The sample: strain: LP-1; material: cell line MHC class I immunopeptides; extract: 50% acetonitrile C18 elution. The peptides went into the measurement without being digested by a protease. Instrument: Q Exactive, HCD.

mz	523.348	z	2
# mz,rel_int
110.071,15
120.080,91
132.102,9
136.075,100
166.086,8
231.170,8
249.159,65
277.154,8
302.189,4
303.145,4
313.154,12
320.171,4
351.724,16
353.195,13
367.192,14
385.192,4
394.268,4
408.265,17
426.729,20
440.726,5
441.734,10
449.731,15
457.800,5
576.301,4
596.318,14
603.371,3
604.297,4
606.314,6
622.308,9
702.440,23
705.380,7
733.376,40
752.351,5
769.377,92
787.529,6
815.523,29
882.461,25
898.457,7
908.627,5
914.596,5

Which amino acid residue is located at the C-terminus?
Leucine or isoleucine, i.e. L/I.

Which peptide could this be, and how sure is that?
- HPRLVVIVL (prob. 99%)

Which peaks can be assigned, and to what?
110.071 imm(H)
132.102 y1
231.170 y2
302.189 b5(2+)
351.724 b6(2+)
408.265 b7(2+)
457.800 b8(2+)
603.371 b5
702.440 b6
787.529 a7
815.523 b7
908.627 y8
914.596 b8

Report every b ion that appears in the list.
b5, b6, b7 and b8.

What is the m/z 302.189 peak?
The ion observed at m/z 302.189 is b5(2+). It represents the first 5 residues (HPRLV), charge 2+.

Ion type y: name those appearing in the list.
y1, y2 and y8.